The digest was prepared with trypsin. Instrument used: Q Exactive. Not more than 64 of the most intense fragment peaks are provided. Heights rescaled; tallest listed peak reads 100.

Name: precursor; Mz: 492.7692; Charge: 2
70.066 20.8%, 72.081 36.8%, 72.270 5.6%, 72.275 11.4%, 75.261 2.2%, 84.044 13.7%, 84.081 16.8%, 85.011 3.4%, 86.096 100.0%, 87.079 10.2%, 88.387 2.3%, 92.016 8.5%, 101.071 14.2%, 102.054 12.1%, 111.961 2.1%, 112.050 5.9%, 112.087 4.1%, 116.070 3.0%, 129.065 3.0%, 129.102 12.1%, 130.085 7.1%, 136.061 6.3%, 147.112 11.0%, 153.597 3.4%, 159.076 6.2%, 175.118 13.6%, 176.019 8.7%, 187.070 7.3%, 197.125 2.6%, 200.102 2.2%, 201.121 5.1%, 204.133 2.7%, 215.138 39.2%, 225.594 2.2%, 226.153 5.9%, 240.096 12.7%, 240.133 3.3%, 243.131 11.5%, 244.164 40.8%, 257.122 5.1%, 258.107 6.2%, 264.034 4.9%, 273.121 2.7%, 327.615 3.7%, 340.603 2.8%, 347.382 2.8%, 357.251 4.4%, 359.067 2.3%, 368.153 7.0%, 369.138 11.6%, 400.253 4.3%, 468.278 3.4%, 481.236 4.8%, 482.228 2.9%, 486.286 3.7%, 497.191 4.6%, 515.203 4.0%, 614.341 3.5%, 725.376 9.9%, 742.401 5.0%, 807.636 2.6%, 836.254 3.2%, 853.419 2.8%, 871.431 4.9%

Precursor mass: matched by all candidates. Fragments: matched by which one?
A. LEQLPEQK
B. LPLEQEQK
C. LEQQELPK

(C)

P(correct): 0.99
Interpreted peaks: {"70.066": "imm(P)", "84.044": "imm(E-18)", "84.081": "imm(K-17)", "86.096": "imm(L/I)", "101.071": "imm(Q)", "102.054": "imm(E)", "129.102": "y1-18", "130.085": "y1-17", "147.112": "y1", "215.138": "a2", "226.153": "y2-18", "240.096": "internal EQ-18", "243.131": "b2", "244.164": "y2", "257.122": "internal QQ", "258.107": "internal EQ", "357.251": "y3", "468.278": "y4-18", "481.236": "b4-18", "482.228": "b4-17", "486.286": "y4", "515.203": "internal EQQE", "614.341": "y5", "725.376": "y6-17", "742.401": "y6", "853.419": "y7-18", "871.431": "y7"}